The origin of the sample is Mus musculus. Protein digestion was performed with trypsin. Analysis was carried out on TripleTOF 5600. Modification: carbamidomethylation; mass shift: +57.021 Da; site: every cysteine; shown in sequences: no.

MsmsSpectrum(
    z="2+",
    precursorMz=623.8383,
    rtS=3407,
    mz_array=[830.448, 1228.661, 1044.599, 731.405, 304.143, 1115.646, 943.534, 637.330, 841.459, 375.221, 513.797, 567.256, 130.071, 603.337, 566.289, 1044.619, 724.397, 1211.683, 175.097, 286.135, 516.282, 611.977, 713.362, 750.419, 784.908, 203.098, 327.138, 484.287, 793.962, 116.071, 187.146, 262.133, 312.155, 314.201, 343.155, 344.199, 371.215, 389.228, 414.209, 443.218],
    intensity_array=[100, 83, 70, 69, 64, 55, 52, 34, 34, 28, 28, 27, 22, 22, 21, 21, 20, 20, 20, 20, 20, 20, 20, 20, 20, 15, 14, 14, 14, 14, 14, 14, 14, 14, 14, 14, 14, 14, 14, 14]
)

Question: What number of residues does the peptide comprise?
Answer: 11 residues.

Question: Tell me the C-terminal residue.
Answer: K, that is, lysine.

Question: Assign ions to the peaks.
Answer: 375.221 is y3; 603.337 is y5; 731.405 is y6; 830.448 is y7; 943.534 is y8; 1044.599 is y9; 1115.646 is y10; 516.282 is b5; 513.797 is y9-H2O^2+

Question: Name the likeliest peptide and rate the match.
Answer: MATLVQDILDK
How sure: firm, 99%

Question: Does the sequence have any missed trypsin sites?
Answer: None present.

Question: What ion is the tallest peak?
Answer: The ion y7 gives the peak at m/z 830.448; it corresponds to the last 7 residues (VQDILDK), charge 1+.